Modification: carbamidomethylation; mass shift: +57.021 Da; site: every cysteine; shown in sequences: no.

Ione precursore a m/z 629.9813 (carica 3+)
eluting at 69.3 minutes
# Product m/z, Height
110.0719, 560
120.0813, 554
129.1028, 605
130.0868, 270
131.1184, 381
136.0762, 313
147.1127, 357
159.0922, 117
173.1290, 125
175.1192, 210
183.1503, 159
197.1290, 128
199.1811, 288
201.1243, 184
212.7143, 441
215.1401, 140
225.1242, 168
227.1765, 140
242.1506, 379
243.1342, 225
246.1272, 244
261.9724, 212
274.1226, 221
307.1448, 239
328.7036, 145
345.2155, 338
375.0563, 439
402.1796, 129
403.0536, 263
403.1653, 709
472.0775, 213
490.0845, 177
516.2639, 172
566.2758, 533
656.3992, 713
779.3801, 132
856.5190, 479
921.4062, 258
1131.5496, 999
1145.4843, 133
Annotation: 147.1127 (y1 +K); 307.1448 (y2 +C); 921.4062 (y7); 1131.5496 (y9 +PI); 566.2758 (y9++); 242.1506 (b2 +LQ); 402.1796 (b3 +C); 129.1028 (y1-H2O); 130.0868 (y1-NH3); 225.1242 (b2-NH3); 403.1653 (internal-CLE)
Possible sequences:
  LQCLEIPILS(fo)DRDCK | outside chance, 35%
Neutral mass: 1886.922 Da

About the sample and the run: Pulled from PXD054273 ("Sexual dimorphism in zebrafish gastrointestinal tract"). Species sampled: Danio rerio. GI tract homogenized in 1% SDS with sonication; proteins run ~2 cm into 12% SDS-PAGE, in-gel reduction, alkylation and trypsin digestion; peptides extracted with formic acid/acetonitrile; label-free LC-MS/MS on Q Exactive HF. Sample conditions: material: gastrointestinal tract. The protease here was trypsin. The spectra come from Q Exactive HF, and fragmentation was by HCD.